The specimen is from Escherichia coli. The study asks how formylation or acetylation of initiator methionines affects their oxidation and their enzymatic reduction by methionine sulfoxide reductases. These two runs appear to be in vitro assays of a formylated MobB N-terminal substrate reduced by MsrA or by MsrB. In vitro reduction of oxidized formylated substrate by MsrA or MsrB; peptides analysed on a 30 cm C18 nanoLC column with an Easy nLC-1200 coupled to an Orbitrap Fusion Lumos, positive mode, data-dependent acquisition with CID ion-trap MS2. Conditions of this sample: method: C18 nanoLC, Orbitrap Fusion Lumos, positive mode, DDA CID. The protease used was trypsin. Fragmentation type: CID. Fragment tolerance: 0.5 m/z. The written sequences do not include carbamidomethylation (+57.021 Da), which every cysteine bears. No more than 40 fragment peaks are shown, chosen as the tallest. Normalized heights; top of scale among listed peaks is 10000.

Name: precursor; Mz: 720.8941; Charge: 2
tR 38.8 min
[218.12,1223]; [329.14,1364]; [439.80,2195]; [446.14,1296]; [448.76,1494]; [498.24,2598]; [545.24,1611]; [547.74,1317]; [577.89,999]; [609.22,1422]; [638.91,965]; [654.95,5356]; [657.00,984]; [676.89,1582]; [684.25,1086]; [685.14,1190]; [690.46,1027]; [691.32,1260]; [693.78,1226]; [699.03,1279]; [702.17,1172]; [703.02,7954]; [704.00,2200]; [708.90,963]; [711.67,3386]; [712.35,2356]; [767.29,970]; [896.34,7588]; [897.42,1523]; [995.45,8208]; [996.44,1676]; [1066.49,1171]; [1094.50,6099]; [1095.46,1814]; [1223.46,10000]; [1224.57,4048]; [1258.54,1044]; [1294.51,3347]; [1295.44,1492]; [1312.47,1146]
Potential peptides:
#1 (+26)-RIQNAGTEVVEAK	medium, 65%
Precursor neutral mass: 1439.774 Da
Fragment matches:
y2 218.12
y4 446.14
y5 545.24
y12 1258.54
b5 609.22
b7 767.29
b8 896.34
b8²⁺ 448.76
b9 995.45
b9²⁺ 498.24
b10 1094.50
b10²⁺ 547.74
b11 1223.46
b12 1294.51
a10 1066.49
precursor-H2O²⁺ 711.67
b8 M+1 897.42
b9 M+1 996.44
b10 M+1 1095.46
b11 M+1 1224.57
b12 M+1 1295.44